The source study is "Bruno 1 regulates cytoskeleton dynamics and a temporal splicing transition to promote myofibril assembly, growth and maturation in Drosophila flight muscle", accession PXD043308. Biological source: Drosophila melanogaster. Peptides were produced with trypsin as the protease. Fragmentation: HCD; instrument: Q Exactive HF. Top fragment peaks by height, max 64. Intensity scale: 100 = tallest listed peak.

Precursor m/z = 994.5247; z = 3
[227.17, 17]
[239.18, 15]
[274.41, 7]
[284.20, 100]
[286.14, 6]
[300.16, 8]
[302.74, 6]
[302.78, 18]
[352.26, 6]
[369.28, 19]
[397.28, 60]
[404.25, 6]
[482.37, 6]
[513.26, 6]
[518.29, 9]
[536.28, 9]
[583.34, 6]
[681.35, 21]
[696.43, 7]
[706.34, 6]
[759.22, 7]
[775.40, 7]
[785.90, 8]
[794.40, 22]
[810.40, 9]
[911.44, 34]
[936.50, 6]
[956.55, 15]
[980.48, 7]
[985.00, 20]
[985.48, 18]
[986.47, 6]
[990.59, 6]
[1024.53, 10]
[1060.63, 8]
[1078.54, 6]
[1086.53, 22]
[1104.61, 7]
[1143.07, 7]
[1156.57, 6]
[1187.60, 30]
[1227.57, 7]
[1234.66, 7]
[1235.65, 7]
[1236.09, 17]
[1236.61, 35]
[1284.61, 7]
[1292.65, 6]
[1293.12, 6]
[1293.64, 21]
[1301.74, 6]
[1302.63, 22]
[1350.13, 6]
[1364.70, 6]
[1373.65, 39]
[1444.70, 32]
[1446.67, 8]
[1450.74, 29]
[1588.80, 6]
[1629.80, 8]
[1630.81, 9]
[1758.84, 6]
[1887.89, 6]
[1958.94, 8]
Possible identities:
1. GIILIGEIGGVAEEK[+58.0055]AADYLTEYNSGIK: 0.70
2. something else: 0.30
Neutral mass: 2980.552 Da
Interpreted peaks:
227.17	internal-II
284.20	b3
300.16	internal-IGE
369.28	a4
397.28	b4
404.25	y4
518.29	y5
681.35	y6
696.43	b7
810.40	y7
911.44	y8
1024.53	y9
1187.60	y10
1227.57	y23-H2O++
1236.61	y23++
1284.61	y11-H2O
1293.12	y24++
1302.63	y11
1373.65	y12
1444.70	y13
1630.81	y14